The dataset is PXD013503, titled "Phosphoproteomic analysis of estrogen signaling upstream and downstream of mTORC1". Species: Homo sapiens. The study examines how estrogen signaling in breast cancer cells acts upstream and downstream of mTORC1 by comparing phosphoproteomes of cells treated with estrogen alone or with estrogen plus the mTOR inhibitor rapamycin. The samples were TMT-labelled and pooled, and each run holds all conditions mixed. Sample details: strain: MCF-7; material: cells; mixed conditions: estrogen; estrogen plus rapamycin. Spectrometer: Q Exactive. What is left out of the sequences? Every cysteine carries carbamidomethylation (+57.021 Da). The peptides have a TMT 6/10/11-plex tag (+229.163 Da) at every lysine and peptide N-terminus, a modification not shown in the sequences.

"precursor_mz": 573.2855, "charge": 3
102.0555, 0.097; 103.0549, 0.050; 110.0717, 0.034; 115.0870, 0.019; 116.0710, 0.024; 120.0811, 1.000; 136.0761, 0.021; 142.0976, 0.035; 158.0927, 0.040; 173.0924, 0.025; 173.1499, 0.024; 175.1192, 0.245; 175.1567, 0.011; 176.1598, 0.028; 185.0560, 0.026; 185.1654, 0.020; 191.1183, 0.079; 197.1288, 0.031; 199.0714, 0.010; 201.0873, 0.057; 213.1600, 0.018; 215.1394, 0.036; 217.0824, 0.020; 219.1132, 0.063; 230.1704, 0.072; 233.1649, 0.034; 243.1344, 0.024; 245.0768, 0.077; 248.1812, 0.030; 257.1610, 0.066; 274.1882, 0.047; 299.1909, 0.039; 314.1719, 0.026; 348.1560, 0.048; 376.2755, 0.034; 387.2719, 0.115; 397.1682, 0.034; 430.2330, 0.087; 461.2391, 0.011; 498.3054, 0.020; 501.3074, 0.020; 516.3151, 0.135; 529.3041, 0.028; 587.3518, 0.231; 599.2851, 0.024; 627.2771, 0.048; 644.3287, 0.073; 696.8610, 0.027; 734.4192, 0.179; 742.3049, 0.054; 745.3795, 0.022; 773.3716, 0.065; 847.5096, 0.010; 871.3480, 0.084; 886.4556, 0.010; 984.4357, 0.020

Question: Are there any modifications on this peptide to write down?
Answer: Modified: yes (phosphorylation on S1).

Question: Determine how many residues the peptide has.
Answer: 12 residues.

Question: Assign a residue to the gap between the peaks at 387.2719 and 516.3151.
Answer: The distance between the peaks is 129.0432, which fits the residue mass of glutamate (E), 129.0426.

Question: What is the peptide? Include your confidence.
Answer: S(+79.97)MVDELFAEIVR
Assignment confidence: 99%
Alternatives: none close

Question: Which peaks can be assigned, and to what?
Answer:
imm(E)	102.0555
imm(F)	120.0811
y1-17	158.0927
int(AE-28)	173.0924
y1	175.1192
int(IV-28)	185.1654
int(FA-28)	191.1183
int(AE)	201.0873
int(IV)	213.1600
int(EL-28)	215.1394
int(DE-28)	217.0824
int(FA)	219.1132
cleaved tag	230.1704
int(EL)	243.1344
int(DE)	245.0768
y2-17	257.1610
y2	274.1882
int(AEI)	314.1719
int(FAE)	348.1560
y3	387.2719
b1	397.1682
b2-98	430.2330
int(ELFA)	461.2391
y4-18	498.3054
y4	516.3151
b3-98	529.3041
y5	587.3518
a3	599.2851
b3	627.2771
b4-98	644.3287
y6	734.4192
b4	742.3049
b5-98	773.3716
y7	847.5096
b5	871.3480
b6-98	886.4556
b6	984.4357